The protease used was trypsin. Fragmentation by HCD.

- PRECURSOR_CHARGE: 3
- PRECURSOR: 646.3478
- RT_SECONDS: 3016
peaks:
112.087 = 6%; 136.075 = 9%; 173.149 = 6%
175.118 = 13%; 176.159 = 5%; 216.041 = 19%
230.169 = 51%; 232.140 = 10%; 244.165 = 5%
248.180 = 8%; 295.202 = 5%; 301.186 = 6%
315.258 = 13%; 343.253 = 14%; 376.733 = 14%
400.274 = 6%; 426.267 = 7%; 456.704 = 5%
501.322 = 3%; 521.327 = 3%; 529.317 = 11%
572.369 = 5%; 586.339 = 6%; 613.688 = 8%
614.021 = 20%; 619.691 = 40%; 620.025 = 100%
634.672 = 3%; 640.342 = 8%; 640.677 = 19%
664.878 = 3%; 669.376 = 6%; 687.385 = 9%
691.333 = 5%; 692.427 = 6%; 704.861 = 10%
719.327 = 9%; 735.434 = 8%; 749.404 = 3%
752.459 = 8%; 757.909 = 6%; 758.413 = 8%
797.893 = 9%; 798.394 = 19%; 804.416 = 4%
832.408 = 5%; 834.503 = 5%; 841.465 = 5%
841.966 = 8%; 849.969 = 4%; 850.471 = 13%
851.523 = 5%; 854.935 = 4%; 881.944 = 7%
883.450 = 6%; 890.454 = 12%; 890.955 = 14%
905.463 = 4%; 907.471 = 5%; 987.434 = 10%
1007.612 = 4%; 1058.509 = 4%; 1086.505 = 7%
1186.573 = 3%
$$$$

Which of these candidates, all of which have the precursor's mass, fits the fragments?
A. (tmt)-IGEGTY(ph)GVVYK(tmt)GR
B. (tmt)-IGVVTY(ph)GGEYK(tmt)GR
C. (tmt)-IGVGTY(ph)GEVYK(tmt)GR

Answer: A

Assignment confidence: almost certain
Fragment assignments:
- 230.169: tag ion
- 216.041: imm(Y(ph))
- 343.253: b(1)
- 376.733: y(4)++
- 175.118: y(1)
- 315.258: a(1)
- 529.317: b(3)
- 987.434: b(7)
- 704.861: y(10)++
- 232.140: y(2)
- 136.075: imm(Y)
- 687.385: b(5)
- 797.893: y(12)++
- 752.459: y(4)
- 640.342: precursor-H2O+++
- 735.434: y(4)-NH3
- 613.688: precursor-H3PO4+++
- 426.267: y(5)++
- 1086.505: b(8)
- 586.339: b(4)
- 669.376: b(5)-H2O
- 112.087: imm(R-NH3)
- 400.274: b(2)
- 851.523: y(5)
- 834.503: y(5)-NH3
- 295.202: y(3)++
- 572.369: y(3)-NH3
- 1058.509: a(8)
- 1007.612: y(7)
- 501.322: a(3)